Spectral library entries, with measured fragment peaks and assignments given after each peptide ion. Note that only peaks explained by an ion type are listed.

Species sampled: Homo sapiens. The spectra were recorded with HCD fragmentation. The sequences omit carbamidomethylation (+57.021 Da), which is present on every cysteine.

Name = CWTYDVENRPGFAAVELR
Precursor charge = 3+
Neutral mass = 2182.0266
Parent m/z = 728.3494
# m/z,height,ion
175.119,136,y1
288.203,248,y2
319.123,560,a2
347.116,248,b2
380.144,141,internal TYD
430.154,68,b3-H2O
448.164,147,b3
615.348,124,y11++
679.857,140,y12++
722.338,80,p-H2O+++
786.911,288,y14++
787.411,303,y14++ isotope
868.441,422,y15++
910.452,64,y16-NH3++
918.966,1000,y16++
959.547,138,y9
1012.015,106,y17++
Confidence: 0.99

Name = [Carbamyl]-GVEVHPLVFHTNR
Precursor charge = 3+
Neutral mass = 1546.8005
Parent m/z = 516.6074
# m/z,height,ion
175.119,248,y1
200.103,209,b2
264.138,121,y4++
329.145,184,b3
348.167,137,internal EVH-H2O
366.177,250,internal EVH
390.209,257,y3
492.275,512,y8++
527.268,314,y4
551.799,351,y9-H2O++
560.804,289,y9++
665.854,142,y11-H2O++
674.337,409,y5
674.857,219,y11++
773.404,286,y6
886.488,186,y7
983.542,1000,y8
Confidence: 0.99